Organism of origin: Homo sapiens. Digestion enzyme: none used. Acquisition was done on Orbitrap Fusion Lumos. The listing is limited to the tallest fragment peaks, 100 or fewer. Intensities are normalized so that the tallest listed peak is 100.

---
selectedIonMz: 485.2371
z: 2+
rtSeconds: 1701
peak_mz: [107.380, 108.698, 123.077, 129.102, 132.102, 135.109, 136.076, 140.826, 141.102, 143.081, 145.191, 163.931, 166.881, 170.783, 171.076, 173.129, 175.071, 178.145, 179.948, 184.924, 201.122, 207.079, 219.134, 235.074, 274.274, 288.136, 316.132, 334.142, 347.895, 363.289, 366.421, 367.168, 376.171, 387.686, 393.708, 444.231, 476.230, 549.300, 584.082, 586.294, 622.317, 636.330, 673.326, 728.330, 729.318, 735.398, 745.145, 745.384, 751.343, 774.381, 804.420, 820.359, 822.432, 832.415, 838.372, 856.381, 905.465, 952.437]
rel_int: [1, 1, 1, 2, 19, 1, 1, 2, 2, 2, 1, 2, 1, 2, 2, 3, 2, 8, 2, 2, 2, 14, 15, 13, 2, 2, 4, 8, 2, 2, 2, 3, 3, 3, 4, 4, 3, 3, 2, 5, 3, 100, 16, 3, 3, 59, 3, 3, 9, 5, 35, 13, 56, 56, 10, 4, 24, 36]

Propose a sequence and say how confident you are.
{"M(ox)SVSRSSSL": "very high"}

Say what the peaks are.
132.102: y(1); 171.076: b(2)-CH4SO; 175.071: int SS; 201.122: y(2)-H2O; 207.079: a(2); 219.134: y(2); 235.074: b(2); 316.132: b(3)-H2O; 334.142: b(3); 367.168: b(7)-H2O^2; 376.171: b(7)^2; 476.230: p-H2O^2; 549.300: y(5); 636.330: y(6); 735.398: y(7); 751.343: b(7); 804.420: y(8)-H2O; 820.359: b(8)-H2O; 822.432: y(8); 838.372: b(8)

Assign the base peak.
m/z 636.330 = y(6); the last 6 residues (SRSSSL), charge 1+.

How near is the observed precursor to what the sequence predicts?
We calculate m/z 485.2371, so the error is 0.0 ppm.